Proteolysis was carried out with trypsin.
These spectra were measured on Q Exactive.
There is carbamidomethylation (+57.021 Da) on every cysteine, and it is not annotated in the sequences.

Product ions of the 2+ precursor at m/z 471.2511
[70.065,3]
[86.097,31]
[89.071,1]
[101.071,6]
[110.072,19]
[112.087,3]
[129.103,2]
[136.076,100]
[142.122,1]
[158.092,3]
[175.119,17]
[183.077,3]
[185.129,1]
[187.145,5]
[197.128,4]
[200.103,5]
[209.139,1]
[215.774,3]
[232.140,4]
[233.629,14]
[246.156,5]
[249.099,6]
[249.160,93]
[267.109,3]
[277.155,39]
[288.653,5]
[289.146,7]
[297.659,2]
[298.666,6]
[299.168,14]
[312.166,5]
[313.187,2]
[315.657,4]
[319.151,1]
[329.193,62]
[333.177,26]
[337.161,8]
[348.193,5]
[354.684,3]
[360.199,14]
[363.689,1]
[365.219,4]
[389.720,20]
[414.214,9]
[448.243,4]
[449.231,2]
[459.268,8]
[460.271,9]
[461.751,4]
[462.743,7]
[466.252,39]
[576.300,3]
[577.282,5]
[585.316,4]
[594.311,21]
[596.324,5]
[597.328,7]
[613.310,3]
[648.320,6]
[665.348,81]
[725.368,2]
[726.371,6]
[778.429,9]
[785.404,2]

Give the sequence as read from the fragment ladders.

For precursor m/z 471.2511 and charge 2+: neutral mass 940.488 Da.

y-ion series, C-terminus onward, starting at 19.018 (water plus a proton):
y1 175.119: +156.101 = R
y2 232.140: +57.021 = G
y3 329.193: +97.053 = P
y4 466.252: +137.059 = H
y5 594.311: +128.059 = Q
y6 665.348: +71.037 = A
y7 778.429: +113.081 = L/I
Step from the last y ion to MH+: 163.07 = Y

Series: b; read from: N-terminus; start: a proton (1.007):
b2 277.155: +276.148 = a mass that would fit L/I + Y
b3 348.193: +71.038 = A
b5 613.310: +265.117 = a mass that would fit H + Q
From: last b ion; to: whole peptide (MH+ - H2O); difference: 310.17 = a gap that this step does not resolve

The matching peptide is YLAQHPGR; 940.488 Da is its calculated mass. The mass differences alone cannot distinguish L from I.

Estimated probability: 99%
Annotated peaks:
175.12 → y1
232.14 → y2
329.19 → y3
466.25 → y4
233.63 → y4++
594.31 → y5
297.66 → y5++
665.35 → y6
333.18 → y6++
778.43 → y7
389.72 → y7++
277.16 → b2
348.19 → b3
613.31 → b5
158.09 → y1-NH3
312.17 → y3-NH3
448.24 → y4-H2O
577.28 → y5-NH3
289.15 → y5-NH3++
648.32 → y6-NH3
249.16 → a2
585.32 → a5
185.13 → int(LA)
200.10 → int(AQ)
313.19 → int(LAQ)
337.16 → int(AQH)
70.07 → imm P
86.10 → imm L/I
101.07 → imm Q
110.07 → imm H
112.09 → imm R-NH3
136.08 → imm Y